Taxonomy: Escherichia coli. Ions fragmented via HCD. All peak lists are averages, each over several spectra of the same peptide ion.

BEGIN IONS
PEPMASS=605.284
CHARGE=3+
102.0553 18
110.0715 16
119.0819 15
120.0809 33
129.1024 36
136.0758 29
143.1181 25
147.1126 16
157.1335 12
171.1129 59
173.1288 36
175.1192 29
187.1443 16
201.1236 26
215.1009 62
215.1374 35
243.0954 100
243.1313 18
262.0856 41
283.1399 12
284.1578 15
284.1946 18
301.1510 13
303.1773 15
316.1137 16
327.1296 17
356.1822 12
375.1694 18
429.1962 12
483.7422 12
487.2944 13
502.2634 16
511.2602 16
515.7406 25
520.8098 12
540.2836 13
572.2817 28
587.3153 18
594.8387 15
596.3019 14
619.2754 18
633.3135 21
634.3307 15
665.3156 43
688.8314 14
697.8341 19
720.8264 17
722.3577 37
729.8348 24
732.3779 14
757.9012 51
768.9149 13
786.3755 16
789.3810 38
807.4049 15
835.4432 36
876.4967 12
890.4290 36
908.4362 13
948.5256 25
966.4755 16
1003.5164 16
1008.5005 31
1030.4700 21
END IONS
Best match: (+42.01)-AEIEGEIGDSHM(+15.99)GLAAR
Certainty: secure, 99%
Chemical formula: C74H120N22O29S
Monoisotopic mass: 1812.8312 Da
Explained intensity: 36%
Backbone bonds with an ion: 8 of 16
Organism: Escherichia coli
Order not fixed by the main ion series: A1-E2, G5-E6, G8-H11, G13-A16
Peak labels:
immonium E	102.0553
immonium H	110.0715
y1+	175.1192
a2+	215.1009
b2+	243.0954
int(EGE)	316.1137
b3+	356.1822
int(EIEG)	429.1962
y10-CH4SO++	483.7422
y5+	487.2944
y10++	515.7406
y11-CH4SO++	540.2836
y11++	572.2817
y13-CH4SO++	633.3135
y6+	634.3307
y13++	665.3156
y14-CH4SO++	697.8341
y14-H2O++	720.8264
y14++	729.8348
y15++	786.3755
y10-CH4SO+	966.4755
y10+	1030.4700